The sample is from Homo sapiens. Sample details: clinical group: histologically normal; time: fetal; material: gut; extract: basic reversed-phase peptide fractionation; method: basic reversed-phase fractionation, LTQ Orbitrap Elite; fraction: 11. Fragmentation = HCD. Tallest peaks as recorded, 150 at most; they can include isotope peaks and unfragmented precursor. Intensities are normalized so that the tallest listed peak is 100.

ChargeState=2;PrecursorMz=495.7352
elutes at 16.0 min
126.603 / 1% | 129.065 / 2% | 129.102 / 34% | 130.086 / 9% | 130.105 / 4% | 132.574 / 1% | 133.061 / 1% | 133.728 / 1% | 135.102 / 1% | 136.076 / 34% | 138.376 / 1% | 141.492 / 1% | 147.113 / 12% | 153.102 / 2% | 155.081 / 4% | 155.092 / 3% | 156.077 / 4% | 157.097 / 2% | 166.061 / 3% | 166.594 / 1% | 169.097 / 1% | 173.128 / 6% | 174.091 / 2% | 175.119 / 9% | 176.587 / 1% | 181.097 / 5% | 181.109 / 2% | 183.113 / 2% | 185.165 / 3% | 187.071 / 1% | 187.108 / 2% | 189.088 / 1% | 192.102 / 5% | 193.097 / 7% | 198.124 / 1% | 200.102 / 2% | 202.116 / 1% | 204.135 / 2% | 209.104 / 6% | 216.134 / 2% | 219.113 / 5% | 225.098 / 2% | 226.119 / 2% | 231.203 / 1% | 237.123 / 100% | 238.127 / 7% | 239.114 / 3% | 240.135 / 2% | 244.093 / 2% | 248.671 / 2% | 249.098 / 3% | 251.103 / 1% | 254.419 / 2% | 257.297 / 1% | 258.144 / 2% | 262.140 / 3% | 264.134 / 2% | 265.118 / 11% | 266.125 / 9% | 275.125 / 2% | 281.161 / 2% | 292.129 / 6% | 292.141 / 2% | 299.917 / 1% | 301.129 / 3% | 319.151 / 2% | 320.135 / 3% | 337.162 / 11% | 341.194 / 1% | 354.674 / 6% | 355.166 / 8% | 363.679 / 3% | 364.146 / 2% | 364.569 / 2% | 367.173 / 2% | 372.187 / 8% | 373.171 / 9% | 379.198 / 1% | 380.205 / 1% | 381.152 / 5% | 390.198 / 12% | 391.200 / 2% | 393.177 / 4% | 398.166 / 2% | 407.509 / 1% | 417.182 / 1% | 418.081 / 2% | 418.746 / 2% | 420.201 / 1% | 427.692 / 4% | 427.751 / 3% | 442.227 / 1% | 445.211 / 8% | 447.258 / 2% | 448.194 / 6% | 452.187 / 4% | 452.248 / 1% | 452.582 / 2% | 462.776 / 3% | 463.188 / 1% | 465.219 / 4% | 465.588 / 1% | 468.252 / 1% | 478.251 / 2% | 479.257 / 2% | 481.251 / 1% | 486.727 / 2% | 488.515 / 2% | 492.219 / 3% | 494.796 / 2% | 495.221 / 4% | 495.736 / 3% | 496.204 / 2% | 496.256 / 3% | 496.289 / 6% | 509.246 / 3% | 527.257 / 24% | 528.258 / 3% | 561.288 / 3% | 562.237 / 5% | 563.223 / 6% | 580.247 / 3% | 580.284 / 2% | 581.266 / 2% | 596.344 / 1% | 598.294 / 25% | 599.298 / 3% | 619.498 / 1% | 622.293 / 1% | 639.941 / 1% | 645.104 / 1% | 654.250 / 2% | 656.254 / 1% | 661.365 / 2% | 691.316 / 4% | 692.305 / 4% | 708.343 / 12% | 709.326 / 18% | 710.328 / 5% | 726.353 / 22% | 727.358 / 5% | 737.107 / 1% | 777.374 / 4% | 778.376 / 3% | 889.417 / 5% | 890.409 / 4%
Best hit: TYQAHQDK 99%
Modified residues: none | Formula: C42H63N13O15 | Error: -0.8 ppm | Explained intensity: 66% | Protein: Microsomal triglyceride transfer protein large subunit (MTTP, P55157) | Measured neutral mass: 989.456 Da | Order taken from the database: none
What each peak is:
y1 147.113
y2 262.140
y3 390.198
y4 527.257
y4++ 264.134
y5 598.294
y6 726.353
y6++ 363.679
y7 889.417
y7++ 445.211
b2 265.118
b3 393.177
y1-H2O 129.102
y1-NH3 130.086
y3-H2O 372.187
y3-NH3 373.171
y4-H2O 509.246
y5-H2O 580.284
y5-NH3 581.266
y6-H2O 708.343
y6-NH3 709.326
y6-H2O++ 354.674
y6-NH3++ 355.166
a2 237.123
precursor-H2O++ 486.727
precursor++ 495.736
int(AH-CO) 181.109
int(QA) 200.102
int(AH) 209.104
int(QD) 244.093
int(HQ) 266.125
int(YQ) 292.129
int(QAH) 337.162
int(HQD) 381.152
int(AHQD) 452.187
int(QAHQ) 465.219
immonium Y 136.076
y1-H2O isotope 130.105
a2 isotope 238.127
y3 isotope 391.200
y4 isotope 528.258
y5 isotope 599.298
y6-NH3 isotope 710.328
y6 isotope 727.358